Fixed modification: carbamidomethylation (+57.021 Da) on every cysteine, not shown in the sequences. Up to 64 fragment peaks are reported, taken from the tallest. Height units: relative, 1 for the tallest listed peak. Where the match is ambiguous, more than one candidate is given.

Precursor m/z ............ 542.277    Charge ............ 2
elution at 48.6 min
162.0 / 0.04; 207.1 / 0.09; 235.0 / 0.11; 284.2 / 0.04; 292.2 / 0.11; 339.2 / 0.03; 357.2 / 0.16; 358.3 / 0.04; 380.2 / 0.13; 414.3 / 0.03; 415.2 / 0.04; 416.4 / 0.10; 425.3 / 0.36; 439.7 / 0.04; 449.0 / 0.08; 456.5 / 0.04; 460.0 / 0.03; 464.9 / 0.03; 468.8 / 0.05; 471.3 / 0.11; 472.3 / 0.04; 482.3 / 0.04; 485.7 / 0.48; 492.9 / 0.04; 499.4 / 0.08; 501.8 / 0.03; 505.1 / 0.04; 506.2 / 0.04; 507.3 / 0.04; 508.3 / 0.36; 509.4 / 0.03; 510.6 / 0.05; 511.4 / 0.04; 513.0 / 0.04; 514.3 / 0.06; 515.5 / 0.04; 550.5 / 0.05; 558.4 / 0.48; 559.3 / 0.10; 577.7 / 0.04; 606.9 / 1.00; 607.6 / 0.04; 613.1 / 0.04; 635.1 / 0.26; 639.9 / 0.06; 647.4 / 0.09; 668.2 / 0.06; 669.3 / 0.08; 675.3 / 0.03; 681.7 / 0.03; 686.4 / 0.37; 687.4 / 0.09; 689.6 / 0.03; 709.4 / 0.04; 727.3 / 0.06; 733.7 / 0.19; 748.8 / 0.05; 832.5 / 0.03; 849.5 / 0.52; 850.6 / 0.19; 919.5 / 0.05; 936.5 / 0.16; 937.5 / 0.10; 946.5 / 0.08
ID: FSYQSNPIK, confident
Modifications: none
Matched intensity: 50%
Cleavages seen: 6 of 8
Stretches of unproven order: P7-K9
Assigned peaks: a2 = 207.1; b2 = 235.0; y3-H2O = 339.2; y3 = 357.2; y3 isotope = 358.3; b3-H2O = 380.2; y7-H2O++ = 416.4; y7++ = 425.3; y8++ = 468.8; y4 = 471.3; y4 isotope = 472.3; b4-H2O = 508.3; b4-H2O isotope = 509.4; y5 = 558.4; y5 isotope = 559.3; y6-NH3 = 669.3; y6 = 686.4; y6 isotope = 687.4; b6 = 727.3; y7-NH3 = 832.5; y7 = 849.5; y7 isotope = 850.6; y8 = 936.5

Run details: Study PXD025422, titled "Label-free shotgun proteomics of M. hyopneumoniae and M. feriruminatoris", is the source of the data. The study covers Mesomycoplasma hyopneumoniae 232 and Mycoplasma feriruminatoris. The sample: strain: 232; material: cells; medium: Hayflick medium without glucose with 0.5% sodium pyruvate; time: 48 h growth. Proteins were proteolysed with trypsin. Acquisition details: instrument LTQ Orbitrap Velos, fragmentation CID. Expect fragment mass errors of up to 0.5 m/z.